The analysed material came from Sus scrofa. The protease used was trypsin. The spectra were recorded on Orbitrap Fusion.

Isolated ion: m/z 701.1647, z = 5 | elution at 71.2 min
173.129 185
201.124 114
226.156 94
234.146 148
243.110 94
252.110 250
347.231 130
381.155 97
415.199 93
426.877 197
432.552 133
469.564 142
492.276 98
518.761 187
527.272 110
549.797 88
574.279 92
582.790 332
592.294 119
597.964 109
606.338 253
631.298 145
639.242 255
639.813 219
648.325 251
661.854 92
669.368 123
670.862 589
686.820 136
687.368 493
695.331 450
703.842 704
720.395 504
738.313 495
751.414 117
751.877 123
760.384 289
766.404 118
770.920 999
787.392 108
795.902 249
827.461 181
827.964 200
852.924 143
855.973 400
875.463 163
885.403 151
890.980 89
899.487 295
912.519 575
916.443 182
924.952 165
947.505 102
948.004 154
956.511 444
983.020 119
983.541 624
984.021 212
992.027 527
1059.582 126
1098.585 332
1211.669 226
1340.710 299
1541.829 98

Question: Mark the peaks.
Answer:
y2 +SK	234.146
y3 +L	347.231
y6 +PQD	687.368
y8 +PK	912.519
y10 +DA	1098.585
y10²⁺	549.797
y11 +L	1211.669
y11²⁺	606.338
y12 +E	1340.710
y12²⁺	670.862
y13²⁺ +V	720.395
y14²⁺ +T	770.920
y15²⁺ +L	827.461
y16²⁺ +G	855.973
y17²⁺ +S	899.487
y18²⁺ +N	956.511
y19²⁺ +A	992.027
b2 +NH	252.110
b3 +E	381.155
b5 +EE	639.242
b6 +V	738.313
b9²⁺ +KGL	518.761
b10²⁺ +Q	582.790
b11²⁺ +N	639.813
b11³⁺	426.877
b12²⁺ +Q	703.842
b12³⁺	469.564
b13²⁺ +I	760.384
b14²⁺ +A	795.902
b15²⁺ +N	852.924
b16³⁺ +S	597.964
b17²⁺ +G	924.952
y6-H2O	669.368
y12-H2O²⁺	661.854
y17-NH3²⁺	890.980
y18-H2O²⁺	947.505
y18-NH3²⁺	948.004
y19-H2O²⁺	983.020
b10-NH3²⁺	574.279
b11-NH3²⁺	631.298
b12-NH3²⁺	695.331
b13-NH3²⁺	751.877
b14-NH3²⁺	787.392
b17-NH3²⁺	916.443
internal TV-CO	173.129
internal TV	201.124
internal PK	226.156
internal QN	243.110
y15²⁺ M+1	827.964

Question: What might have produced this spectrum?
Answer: NHEEEVKGLQNQIANSGLTVELDAPKPQDLSK [99%]

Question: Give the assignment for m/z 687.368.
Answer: For m/z 687.368, the assignment is y6: the last 6 residues (PQDLSK), charge 1+.